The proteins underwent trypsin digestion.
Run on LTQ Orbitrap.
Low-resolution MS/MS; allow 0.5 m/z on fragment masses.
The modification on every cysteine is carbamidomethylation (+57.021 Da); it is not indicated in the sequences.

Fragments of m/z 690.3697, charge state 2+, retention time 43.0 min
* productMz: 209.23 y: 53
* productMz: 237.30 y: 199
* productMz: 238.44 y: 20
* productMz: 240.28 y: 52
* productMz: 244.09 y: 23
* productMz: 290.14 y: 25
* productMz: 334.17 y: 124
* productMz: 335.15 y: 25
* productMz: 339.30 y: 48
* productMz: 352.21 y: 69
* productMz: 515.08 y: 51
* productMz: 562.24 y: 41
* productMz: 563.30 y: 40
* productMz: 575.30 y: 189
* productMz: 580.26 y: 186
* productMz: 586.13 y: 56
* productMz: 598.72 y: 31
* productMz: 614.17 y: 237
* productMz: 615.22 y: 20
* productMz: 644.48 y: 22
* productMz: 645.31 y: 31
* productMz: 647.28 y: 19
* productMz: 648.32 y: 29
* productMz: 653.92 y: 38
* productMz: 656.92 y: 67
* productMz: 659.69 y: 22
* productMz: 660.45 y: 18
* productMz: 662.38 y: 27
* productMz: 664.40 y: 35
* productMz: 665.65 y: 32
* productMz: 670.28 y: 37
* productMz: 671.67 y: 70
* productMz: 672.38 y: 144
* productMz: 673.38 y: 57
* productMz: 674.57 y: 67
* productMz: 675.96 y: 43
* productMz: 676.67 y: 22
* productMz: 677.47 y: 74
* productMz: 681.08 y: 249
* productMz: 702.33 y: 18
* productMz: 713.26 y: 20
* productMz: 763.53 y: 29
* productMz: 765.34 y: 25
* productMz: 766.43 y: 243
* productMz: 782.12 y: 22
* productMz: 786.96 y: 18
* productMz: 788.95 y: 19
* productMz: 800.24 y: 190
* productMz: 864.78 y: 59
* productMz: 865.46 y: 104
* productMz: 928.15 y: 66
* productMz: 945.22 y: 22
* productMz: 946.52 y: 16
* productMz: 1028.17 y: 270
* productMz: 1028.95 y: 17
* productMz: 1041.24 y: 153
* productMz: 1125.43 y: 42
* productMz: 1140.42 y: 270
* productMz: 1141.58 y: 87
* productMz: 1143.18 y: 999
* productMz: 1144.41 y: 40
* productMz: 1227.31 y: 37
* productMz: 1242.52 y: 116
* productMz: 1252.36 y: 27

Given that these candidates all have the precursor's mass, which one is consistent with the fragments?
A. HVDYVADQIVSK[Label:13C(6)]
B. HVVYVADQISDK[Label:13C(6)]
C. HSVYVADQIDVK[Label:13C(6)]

A fits best.

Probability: 0.99
Interpreted peaks: 237.30 b2; 334.17 b3-H2O; 352.21 b3; 515.08 b4; 562.24 y5-H2O; 580.26 y5; 586.13 a5; 614.17 b5; 615.22 b5+i; 681.08 p-H2O²⁺; 766.43 y7; 782.12 b7-H2O; 800.24 b7; 865.46 y8; 928.15 b8; 1028.17 y9; 1041.24 b9; 1125.43 y10-H2O; 1140.42 b10; 1141.58 b10+i; 1143.18 y10; 1227.31 b11; 1242.52 y11